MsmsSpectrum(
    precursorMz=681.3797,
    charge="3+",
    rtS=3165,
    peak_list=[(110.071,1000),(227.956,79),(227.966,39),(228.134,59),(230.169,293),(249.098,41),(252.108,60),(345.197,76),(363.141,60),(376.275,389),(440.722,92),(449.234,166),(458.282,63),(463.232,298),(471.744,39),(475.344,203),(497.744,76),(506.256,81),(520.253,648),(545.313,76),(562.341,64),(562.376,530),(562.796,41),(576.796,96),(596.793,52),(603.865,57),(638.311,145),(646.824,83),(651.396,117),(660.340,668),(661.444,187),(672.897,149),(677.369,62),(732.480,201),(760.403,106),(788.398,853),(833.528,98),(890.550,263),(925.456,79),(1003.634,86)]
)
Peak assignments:
  376.28 y1 +K(+229.16)
  475.34 y2 +V
  562.38 y3 +S
  661.44 y4 +V
  732.48 y5 +A
  833.53 y6 +T
  890.55 y7 +G
  1003.63 y8 +L
  345.20 b1 +(+229.16)-D
  458.28 b2 +I
  545.31 b3 +S
  660.34 b4 +D
  788.40 b5 +Q
  925.46 b6 +H
  463.23 b6^2+
  520.25 b7^2+ +N
  576.80 b8^2+ +L
  596.79 b9-NH3^2+
  646.82 b10-H2O^2+
  760.40 a5
  228.13 int. NL
  252.11 int. HN
  110.07 H immonium
  230.17 intact tag
Peptide call: (+229.16)-DISDQHNLGTAVSVK(+229.16) (99%)
Modified residues: a TMT 6/10/11-plex tag on the N-terminus and a TMT 6/10/11-plex tag on K15
Formula: C82[13C]8H150N22[15N]2O29
Calculated mass: 2041.1210 Da
Precursor error: -1.8 ppm
Explained intensity: 83%
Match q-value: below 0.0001
Order not fixed by the main ion series: none

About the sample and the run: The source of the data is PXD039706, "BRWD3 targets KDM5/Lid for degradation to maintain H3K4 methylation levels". Sampled organism(s): Drosophila melanogaster. Sample details: material: embryos; time: 18-24 h after egg laying; extract: anti-HA immunoprecipitation; mixed conditions: BRWD3-HA IP and Oregon-R control IP, 3 replicates each. The digesting enzyme was trypsin. Spectra were acquired by HCD fragmentation; the instrument was Orbitrap Fusion.